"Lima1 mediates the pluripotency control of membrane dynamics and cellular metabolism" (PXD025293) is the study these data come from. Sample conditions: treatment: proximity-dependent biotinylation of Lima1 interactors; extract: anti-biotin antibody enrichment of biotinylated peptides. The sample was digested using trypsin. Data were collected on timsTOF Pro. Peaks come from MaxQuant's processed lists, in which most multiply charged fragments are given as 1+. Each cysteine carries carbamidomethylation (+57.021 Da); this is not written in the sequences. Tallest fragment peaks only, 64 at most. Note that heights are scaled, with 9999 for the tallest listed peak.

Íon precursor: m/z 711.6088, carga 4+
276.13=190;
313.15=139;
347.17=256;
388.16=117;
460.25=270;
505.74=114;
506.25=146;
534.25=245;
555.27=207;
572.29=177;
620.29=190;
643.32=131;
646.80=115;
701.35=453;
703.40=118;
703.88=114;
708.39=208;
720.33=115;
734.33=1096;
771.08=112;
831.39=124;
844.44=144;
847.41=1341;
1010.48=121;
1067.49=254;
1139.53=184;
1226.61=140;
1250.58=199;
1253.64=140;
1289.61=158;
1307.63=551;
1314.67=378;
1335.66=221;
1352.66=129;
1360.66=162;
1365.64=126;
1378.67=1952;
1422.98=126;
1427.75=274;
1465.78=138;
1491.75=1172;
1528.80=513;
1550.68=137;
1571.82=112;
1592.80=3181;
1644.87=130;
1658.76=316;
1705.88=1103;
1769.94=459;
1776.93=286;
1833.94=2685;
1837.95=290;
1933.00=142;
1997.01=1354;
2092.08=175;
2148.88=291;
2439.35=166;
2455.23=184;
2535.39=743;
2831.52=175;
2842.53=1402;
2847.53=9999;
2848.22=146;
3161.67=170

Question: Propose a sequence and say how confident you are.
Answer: FQALCNLYGAITIAQAM(ox)IFCHTRK [0.99]

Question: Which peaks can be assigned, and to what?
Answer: y5+ at 701.35; y10+ at 1307.63; y11+ at 1378.67; y12+ at 1491.75; y13+ at 1592.80; y14+ at 1705.88; y15+ at 1776.93; y16+ at 1833.94; y17+ at 1997.01; b2+ at 276.13; b3+ at 347.17; b4+ at 460.25; b5+ at 620.29; b6+ at 734.33; b7+ at 847.41; b8+ at 1010.48; b9+ at 1067.49; b12+ at 1352.66; y6-NH3+ at 831.39; y10-H2O+ at 1289.61; y11-CH4SO+ at 1314.67; y11-H2O+ at 1360.66; y12-CH4SO+ at 1427.75; y13-CH4SO+ at 1528.80; y14-H2O++ at 844.44; y16-CH4SO+ at 1769.94; y17-CH4SO+ at 1933.00; y18-H2O+ at 2092.08; LCN internal at 388.16

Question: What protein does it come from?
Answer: ATP-dependent RNA helicase DDX19A (Ddx19a, Q61655), residues 320 to 343 (other genes whose proteins hold it: 1).

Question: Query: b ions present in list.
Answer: b2, b3, b4, b5, b6, b7, b8, b9 and b12.

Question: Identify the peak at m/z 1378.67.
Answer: Assignment for m/z 1378.67: y11+, i.e. the last 11 residues (AQAMIFCHTRK), charge 1+.